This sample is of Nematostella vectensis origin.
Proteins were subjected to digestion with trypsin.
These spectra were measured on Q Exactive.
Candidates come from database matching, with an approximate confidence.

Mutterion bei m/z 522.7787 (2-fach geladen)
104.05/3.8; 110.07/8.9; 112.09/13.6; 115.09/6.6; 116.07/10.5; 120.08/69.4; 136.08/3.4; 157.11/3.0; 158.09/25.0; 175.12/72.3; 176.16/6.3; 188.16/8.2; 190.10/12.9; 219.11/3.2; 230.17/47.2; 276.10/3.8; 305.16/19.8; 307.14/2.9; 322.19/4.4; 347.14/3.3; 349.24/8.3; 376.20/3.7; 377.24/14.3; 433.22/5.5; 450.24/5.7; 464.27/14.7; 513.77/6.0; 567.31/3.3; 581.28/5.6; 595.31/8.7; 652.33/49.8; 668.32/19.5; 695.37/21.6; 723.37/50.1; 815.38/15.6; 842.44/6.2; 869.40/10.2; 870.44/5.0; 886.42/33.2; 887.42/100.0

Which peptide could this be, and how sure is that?
1. [+229.1629]-FSMGAFR - 99%

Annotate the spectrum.
104.05 = imm. M, 112.09 = imm. R-NH3, 120.08 = imm. F, 157.11 = y1-H2O, 158.09 = y1-NH3, 175.12 = y1, 219.11 = internal AF, 230.17 = tag ion, 276.10 = internal SMG, 305.16 = y2-NH3, 322.19 = y2, 347.14 = internal SMGA, 349.24 = a1, 376.20 = y3-NH3, 377.24 = b1, 433.22 = y4-NH3, 450.24 = y4, 464.27 = b2, 513.77 = precursor-H2O++, 567.31 = a3, 581.28 = y5, 595.31 = b3, 652.33 = b4, 668.32 = y6, 695.37 = a5, 723.37 = b5, 842.44 = a6, 870.44 = b6

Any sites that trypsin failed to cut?
None present.

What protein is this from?
ZP domain-containing protein (NEMVEDRAFT_v1g245496, A7SIJ9), residues 256 to 262.